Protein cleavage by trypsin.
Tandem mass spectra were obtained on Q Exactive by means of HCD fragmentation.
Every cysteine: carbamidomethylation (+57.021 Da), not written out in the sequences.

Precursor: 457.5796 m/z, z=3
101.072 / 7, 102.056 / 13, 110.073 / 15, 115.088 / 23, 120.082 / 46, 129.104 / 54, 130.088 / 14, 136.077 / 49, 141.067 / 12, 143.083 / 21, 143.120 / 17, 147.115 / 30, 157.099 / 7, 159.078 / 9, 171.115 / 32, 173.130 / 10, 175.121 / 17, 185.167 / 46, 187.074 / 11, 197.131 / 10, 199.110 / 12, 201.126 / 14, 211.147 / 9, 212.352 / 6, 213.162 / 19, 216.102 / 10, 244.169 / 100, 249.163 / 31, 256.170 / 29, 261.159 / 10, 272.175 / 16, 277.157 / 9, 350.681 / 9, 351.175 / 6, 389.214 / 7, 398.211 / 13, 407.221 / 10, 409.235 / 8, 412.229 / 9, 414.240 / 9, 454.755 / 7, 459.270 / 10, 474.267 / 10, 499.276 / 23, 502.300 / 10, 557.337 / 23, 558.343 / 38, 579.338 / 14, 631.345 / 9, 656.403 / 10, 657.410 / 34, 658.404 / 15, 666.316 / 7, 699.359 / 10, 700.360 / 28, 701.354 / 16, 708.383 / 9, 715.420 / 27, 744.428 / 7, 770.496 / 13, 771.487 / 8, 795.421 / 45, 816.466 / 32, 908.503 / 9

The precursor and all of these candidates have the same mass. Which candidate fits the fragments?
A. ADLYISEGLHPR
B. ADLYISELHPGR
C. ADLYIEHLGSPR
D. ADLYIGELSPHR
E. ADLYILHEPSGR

Option A, ADLYISEGLHPR.

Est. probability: 0.99
Peak identities: 102.056 -> immonium E, 110.073 -> immonium H, 136.077 -> immonium Y, 159.078 -> a2, 175.121 -> y1, 187.074 -> b2, 272.175 -> y2, 398.211 -> y7(2+), 409.235 -> y3, 454.755 -> y8(2+), 579.338 -> y5, 708.383 -> y6, 795.421 -> y7, 908.503 -> y8